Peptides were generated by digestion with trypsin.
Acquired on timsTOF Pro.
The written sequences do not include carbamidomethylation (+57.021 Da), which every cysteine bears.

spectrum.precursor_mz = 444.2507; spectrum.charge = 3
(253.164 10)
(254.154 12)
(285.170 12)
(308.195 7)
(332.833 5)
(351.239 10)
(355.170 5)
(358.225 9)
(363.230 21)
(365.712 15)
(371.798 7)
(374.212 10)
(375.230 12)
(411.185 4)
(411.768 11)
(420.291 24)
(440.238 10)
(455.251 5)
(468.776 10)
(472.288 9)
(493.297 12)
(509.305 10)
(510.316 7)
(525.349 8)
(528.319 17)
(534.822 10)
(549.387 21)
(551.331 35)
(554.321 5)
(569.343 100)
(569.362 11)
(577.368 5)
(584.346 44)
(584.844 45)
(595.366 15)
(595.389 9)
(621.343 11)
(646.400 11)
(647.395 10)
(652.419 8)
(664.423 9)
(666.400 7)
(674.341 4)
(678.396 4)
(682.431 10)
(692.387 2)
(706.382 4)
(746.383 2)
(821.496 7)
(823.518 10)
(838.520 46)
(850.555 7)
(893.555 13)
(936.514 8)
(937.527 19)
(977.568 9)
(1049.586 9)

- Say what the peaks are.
  * 375.230 = y3 +LSR
* 472.288 = y4 +P
* 569.343 = y5 +P
* 285.170 = y5++
* 363.230 = y6++ +R
* 838.520 = y7 +L
* 584.346 = y10++ +TLD
* 551.331 = y5-H2O
* 821.496 = y7-NH3
* 936.514 = y8-NH3
* 468.776 = y8-NH3++
* 308.195 = int(PPL)
* 584.844 = y10++ M+1

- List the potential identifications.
  YTLDLRPPLSR
How sure: fairly confident
Other candidates: none in contention

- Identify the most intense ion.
  The m/z 569.343 peak is y5, meaning the last 5 residues (PPLSR), charge 1+.

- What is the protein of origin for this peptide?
  Complement factor H like 2 (cfhl2, A0A9Q9VML8, Cyprinus carpio), residues 502 to 512 (not unique: other genes encoding it, 3).

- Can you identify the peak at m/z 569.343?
  The peak at m/z 569.343 comes from y5, that is, the last 5 residues (PPLSR), charge 1+.